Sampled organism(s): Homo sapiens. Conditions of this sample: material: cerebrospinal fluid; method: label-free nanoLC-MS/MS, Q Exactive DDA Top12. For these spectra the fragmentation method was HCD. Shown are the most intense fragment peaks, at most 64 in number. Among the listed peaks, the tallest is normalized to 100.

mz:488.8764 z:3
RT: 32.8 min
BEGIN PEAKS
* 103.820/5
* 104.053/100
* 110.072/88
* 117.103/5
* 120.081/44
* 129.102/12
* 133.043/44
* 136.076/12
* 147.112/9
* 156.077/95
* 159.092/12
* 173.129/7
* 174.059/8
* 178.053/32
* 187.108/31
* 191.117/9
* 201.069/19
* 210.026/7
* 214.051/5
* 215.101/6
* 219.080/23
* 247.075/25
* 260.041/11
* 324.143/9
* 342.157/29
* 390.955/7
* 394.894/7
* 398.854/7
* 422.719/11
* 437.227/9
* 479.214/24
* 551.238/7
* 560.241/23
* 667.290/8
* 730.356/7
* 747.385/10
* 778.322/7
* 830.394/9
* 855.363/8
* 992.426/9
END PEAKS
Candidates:
* MDVC[Carbamidomethyl]ETHLHWH (99%)
Modifications: carbamidomethylation on C4 | Precursor mass error: -0.0 ppm | Bond coverage: 6 of 10 | Protein: Amyloid-beta precursor protein (APP, P05067) | Residues whose order the peaks leave open: C4-L8
Marked peaks:
m/z 104.053: immonium M
m/z 110.072: immonium H
m/z 133.043: immonium C(cam)
m/z 156.077: y1+
m/z 159.092: immonium W
m/z 187.108: int(DV-CO)
m/z 215.101: int(DV)
m/z 219.080: a2+
m/z 247.075: b2+
m/z 324.143: y2-H2O+
m/z 342.157: y2+
m/z 437.227: int(LHW)
m/z 479.214: y3+
m/z 551.238: y8-H2O++
m/z 560.241: y8++
m/z 667.290: y10++